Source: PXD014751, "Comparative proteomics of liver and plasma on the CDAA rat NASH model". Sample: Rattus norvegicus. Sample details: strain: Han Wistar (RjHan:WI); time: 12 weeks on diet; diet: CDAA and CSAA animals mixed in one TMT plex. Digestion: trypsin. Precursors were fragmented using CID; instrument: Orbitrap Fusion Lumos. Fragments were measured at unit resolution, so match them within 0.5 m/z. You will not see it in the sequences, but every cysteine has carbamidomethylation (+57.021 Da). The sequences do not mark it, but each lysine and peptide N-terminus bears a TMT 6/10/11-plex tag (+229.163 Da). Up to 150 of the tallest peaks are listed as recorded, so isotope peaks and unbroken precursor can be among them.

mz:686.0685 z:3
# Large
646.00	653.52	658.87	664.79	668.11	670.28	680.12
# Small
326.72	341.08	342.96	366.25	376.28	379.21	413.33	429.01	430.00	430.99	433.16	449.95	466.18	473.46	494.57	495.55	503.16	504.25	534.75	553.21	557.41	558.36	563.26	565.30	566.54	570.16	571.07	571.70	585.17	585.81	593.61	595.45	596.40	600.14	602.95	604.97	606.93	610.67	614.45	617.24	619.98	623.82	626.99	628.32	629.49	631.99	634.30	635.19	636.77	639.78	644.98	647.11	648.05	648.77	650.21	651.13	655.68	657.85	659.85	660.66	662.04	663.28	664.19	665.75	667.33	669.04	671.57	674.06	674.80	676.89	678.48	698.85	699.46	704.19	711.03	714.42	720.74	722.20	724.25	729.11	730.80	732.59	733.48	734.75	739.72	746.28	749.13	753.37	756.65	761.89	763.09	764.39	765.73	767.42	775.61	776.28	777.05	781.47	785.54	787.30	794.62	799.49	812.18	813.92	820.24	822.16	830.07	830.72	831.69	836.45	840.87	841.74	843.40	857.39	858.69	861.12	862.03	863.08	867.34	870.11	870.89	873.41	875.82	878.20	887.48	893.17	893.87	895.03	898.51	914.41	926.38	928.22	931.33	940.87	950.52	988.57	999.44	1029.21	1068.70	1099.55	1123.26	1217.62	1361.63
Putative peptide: M(+15.99)LTGLGIHTGVNLQK
Assignment confidence: confident
Could also be: none found
Modifications: oxidation on M1
Formula: C85[13C]8H160N22[15N]2O25S
Theoretical neutral mass: 2055.1916 Da
Explained intensity: 14%
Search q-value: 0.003
Measured neutral mass: 2055.184 Da
Peptide ends: one end was not made by the enzyme
Residues whose order the peaks leave open: M1-H8, G10-V11
Matched peaks: y1 376.28; b8^2 534.75; b9^2 585.81; b10-H2O^2 604.97; y3 617.24; b11^2 663.28; precursor-H2O^3 680.12; b12^2 720.74; b13^2 777.05; y14^2 or b14^2 840.87; y6 887.48; y7 988.57; b8 1068.70